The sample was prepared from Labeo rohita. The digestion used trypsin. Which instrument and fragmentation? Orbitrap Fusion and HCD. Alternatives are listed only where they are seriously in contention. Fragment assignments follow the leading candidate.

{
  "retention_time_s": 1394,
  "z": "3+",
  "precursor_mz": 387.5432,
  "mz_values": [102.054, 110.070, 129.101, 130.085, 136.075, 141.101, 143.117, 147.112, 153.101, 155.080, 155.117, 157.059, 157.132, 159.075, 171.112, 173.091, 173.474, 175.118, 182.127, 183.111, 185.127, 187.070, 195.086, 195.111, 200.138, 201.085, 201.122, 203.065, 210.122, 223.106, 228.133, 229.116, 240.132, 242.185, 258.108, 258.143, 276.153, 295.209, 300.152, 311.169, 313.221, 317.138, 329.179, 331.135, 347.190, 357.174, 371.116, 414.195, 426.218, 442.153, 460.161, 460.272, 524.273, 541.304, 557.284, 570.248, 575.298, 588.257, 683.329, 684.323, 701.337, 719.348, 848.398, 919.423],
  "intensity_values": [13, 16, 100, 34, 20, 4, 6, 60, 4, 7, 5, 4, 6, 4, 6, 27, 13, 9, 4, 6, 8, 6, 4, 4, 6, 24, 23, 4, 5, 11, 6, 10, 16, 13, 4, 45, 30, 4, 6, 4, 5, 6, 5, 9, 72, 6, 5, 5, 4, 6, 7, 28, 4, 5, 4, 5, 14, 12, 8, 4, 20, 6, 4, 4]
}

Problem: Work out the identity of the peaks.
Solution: 147.112 = y1 | 276.153 = y2 | 347.190 = y3 | 460.272 = y4 | 575.298 = y5 | 719.348 = y7 | 848.398 = y8 | 919.423 = y9 | 242.185 = b2 | 313.221 = b3 | 701.337 = b7 | 129.101 = y1-H2O | 130.085 = y1-NH3 | 258.143 = y2-H2O | 329.179 = y3-H2O | 557.284 = y5-H2O | 295.209 = b3-H2O | 683.329 = b7-H2O | 157.132 = internal-LA-CO | 159.075 = internal-EG-CO | 173.091 = internal-AE-CO | 185.127 = internal-LA | 187.070 = internal-EG | 200.138 = internal-KA | 201.085 = internal-AE | 201.122 = internal-DL-CO | 203.065 = internal-SD | 229.116 = internal-DL | 258.108 = internal-AEG | 300.152 = internal-DLA | 102.054 = imm. E

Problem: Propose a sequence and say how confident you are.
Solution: LKAEGSDLAEK
P(correct): 0.99
Alternative assignments: none

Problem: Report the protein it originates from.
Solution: Dolichyl-diphosphooligosaccharide--protein glycosyltransferase subunit 1 (ROHU_012195, A0A498NHG3), residues 528 to 538.

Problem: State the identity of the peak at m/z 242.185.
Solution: At m/z 242.185: b2, corresponding to the first 2 residues (LK), charge 1+.